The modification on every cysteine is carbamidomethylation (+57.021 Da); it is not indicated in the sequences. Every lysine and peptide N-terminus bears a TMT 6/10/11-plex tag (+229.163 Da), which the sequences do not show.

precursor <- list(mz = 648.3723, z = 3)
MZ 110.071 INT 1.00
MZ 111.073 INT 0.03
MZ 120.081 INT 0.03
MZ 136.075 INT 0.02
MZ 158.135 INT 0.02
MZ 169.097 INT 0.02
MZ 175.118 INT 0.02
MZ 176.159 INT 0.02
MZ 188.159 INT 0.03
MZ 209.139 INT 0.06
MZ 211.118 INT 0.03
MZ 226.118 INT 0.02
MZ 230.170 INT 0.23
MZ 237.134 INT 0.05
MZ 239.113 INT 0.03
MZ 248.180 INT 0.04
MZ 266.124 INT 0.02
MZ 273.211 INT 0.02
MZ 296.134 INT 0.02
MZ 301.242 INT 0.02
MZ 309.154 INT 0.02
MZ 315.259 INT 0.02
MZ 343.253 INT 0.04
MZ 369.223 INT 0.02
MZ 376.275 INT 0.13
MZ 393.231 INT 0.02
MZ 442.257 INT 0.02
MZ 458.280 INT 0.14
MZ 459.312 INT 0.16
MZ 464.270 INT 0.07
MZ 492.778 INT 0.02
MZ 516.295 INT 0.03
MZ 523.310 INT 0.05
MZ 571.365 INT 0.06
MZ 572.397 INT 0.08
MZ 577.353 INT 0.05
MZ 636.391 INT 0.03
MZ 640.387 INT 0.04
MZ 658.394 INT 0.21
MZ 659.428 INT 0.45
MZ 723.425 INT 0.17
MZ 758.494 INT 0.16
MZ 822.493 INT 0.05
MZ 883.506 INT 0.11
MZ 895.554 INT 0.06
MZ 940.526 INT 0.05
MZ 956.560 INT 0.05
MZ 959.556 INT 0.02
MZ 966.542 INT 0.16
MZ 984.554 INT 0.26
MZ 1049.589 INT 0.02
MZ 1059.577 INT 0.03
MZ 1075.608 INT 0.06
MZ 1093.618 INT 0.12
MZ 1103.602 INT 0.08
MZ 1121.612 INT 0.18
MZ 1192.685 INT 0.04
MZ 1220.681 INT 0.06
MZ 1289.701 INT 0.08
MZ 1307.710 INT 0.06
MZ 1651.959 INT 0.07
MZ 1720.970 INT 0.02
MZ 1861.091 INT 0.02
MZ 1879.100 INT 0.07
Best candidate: LDISPAGTHVSLM(ox)K
Est. probability: 99%
Modifications: oxidation on M13; Theoretical neutral mass: 1942.0963 Da; Precursor error: -0.6 ppm; Explained intensity: 85%; Neutral mass: 1942.095 Da; Order taken from the database: P5-G7
Peak assignments: 110.071 immonium H; 111.073 immonium H iso1; 169.097 internal-PA; 209.139 internal-HV-CO; 211.118 internal-TH-CO; 226.118 internal-PAG; 230.170 tag ion; 237.134 internal-HV; 239.113 internal-TH; 296.134 internal-GTH; 315.259 a1; 343.253 b1; 376.275 y1; 458.280 b2; 459.312 y2-CH4SO; 523.310 y2; 571.365 b3; 572.397 y3-CH4SO; 636.391 y3; 640.387 b4-H2O; 658.394 b4; 659.428 y4-CH4SO; 723.425 y4; 758.494 y5-CH4SO; 822.493 y5; 883.506 b7; 895.554 y6-CH4SO; 956.560 a8; 959.556 y6; 966.542 b8-H2O; 984.554 b8; 1093.618 a9; 1103.602 b9-H2O; 1121.612 b9; 1192.685 a10; 1220.681 b10; 1289.701 b11-H2O; 1307.710 b11

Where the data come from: This sample is of Nematostella vectensis origin. Protein cleavage by trypsin. The mass spectrometer was Q Exactive.